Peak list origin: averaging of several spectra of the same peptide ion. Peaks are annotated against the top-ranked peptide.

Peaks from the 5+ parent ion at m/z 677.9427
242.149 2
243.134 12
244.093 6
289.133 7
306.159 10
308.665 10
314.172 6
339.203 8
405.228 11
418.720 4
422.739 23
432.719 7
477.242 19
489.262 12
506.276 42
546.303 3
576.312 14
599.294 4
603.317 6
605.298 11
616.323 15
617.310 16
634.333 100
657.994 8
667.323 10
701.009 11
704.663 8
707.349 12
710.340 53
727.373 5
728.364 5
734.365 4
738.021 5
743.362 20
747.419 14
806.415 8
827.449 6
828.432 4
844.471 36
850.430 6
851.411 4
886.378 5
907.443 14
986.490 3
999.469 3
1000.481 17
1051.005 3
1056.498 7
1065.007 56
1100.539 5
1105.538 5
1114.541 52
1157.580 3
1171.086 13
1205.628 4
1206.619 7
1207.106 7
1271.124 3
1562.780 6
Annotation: {"306.16": "y(2) +MR", "405.23": "y(3) +V", "506.28": "y(4) +T", "634.33": "y(5) +Q", "747.42": "y(6) +I", "844.47": "y(7) +P", "422.74": "y(7)^2", "243.13": "b(2) +LE", "727.37": "b(6)", "432.72": "b(7)^2 +H", "489.26": "b(8)^2 +L", "1205.63": "b(10) +LD", "603.32": "b(10)^2", "1562.78": "b(13) +ELD", "850.43": "b(14)^2 +H", "289.13": "y(2)-17", "616.32": "y(5)-18", "617.31": "y(5)-17", "308.67": "y(5)-18^2", "827.45": "y(7)-17", "710.34": "b(6)-17", "1056.50": "b(17)-18^2", "242.15": "int. IQ", "314.17": "int. LAE", "339.20": "int. PIQ"}
Peptide candidates: {"LEVNRDHLLDELDHN[Deamidated]WEVLAEPIQTVMR": "99%"}
Mods: deamidation on N15
Chemical formula: C148H233N41O48S

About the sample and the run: Organism(s): Escherichia coli. Fragmented using HCD.